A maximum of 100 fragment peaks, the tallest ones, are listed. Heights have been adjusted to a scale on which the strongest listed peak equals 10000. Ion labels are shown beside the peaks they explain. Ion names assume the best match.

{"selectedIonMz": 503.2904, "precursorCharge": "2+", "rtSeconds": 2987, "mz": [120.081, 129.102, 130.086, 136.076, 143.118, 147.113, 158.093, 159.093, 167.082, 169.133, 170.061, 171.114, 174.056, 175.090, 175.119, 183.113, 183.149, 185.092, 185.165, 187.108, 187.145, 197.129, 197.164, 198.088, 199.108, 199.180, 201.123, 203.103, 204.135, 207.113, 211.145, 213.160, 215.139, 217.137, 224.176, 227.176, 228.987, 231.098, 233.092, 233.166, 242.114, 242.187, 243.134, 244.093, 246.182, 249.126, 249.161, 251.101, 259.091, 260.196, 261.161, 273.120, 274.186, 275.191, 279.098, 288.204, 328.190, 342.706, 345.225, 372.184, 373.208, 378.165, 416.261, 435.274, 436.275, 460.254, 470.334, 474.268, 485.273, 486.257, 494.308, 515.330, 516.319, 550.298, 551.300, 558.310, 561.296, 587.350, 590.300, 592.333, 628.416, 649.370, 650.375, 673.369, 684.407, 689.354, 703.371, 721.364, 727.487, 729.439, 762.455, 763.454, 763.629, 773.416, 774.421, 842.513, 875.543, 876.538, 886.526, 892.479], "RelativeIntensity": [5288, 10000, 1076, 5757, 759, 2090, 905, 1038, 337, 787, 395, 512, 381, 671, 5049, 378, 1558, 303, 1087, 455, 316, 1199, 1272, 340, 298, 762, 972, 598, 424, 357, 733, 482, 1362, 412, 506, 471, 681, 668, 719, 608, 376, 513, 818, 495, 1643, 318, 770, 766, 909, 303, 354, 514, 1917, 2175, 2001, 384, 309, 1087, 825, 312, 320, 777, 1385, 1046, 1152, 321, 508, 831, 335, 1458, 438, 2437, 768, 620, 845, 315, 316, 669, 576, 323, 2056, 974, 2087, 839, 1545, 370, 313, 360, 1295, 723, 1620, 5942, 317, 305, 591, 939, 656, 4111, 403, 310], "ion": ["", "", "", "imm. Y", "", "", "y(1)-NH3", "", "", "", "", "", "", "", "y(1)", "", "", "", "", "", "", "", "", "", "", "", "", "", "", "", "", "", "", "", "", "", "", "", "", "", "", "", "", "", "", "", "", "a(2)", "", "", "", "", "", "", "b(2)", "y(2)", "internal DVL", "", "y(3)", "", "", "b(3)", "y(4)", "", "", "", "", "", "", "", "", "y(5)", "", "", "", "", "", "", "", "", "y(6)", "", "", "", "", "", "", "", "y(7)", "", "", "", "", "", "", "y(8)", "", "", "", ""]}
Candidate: YDVLVAGLR (99%)
PTMs: none | Calculated monoisotopic mass: 1004.5655 Da | Share of listed intensity explained: 23% | Bonds covered: 8 of 8 | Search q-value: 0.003 | Residues whose order the peaks leave open: none

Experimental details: Proteins were cut into peptides with trypsin. Precursors were fragmented using HCD; instrument: Orbitrap Exploris 480.